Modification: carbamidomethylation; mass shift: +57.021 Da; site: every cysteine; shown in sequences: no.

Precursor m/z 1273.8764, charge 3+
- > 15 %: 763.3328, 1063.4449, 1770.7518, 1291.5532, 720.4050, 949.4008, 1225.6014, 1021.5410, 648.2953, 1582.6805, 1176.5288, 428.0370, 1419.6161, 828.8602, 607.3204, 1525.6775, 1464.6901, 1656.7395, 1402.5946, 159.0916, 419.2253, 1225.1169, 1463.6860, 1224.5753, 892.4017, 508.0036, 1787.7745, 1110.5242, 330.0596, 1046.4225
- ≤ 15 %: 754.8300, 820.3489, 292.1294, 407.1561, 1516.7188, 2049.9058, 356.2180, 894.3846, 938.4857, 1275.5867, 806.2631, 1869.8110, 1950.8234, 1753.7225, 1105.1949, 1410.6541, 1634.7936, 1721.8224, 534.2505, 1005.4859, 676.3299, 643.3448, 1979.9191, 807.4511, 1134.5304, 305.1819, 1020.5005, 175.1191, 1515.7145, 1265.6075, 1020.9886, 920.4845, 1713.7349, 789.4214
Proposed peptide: ILDHGAISMGDNWDMMYVGMYQDINWDNDNGTK - 99%
Mods: none
Calculated monoisotopic mass: 3818.6110 Da
Share of listed intensity explained: 68%
Bond coverage: 24 of 32
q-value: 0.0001
Order taken from the database: I1-A6, G10-D11, G31-K33
Matched peaks: 305.1819 y_3 +GTK, 419.2253 y_4 +N, 534.2505 y_5 +D, 648.2953 y_6 +N, 763.3328 y_7 +D, 949.4008 y_8 +W, 1063.4449 y_9 +N, 1176.5288 y_10 +I, 1291.5532 y_11 +D, 1419.6161 y_12 +Q, 1582.6805 y_13 +Y, 1713.7349 y_14 +M, 1770.7518 y_15 +G, 1869.8110 y_16 +V, 607.3204 b_6, 720.4050 b_7 +I, 807.4511 b_8 +S, 938.4857 b_9 +M, 1110.5242 b_11 +GD, 1224.5753 b_12 +N, 1410.6541 b_13 +W, 1525.6775 b_14 +D, 1656.7395 b_15 +M, 828.8602 b_15(2+), 1787.7745 b_16 +M, 894.3846 b_16(2+), 1950.8234 b_17 +Y, 2049.9058 b_18 +V, 1046.4225 y_9-NH3, 1402.5946 y_12-NH3, 1753.7225 y_15-NH3, 789.4214 b_8-H2O, 754.8300 b_14-NH3(2+), 820.3489 b_15-NH3(2+), 292.1294 int. YQ, 407.1561 int. YQD, 159.0916 immonium W

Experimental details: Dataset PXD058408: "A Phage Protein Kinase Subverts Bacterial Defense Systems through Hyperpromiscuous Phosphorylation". The sample material stems from Escherichia coli. Recorded for this sample: material: cells. Proteolysis: trypsin. Frag. method: HCD.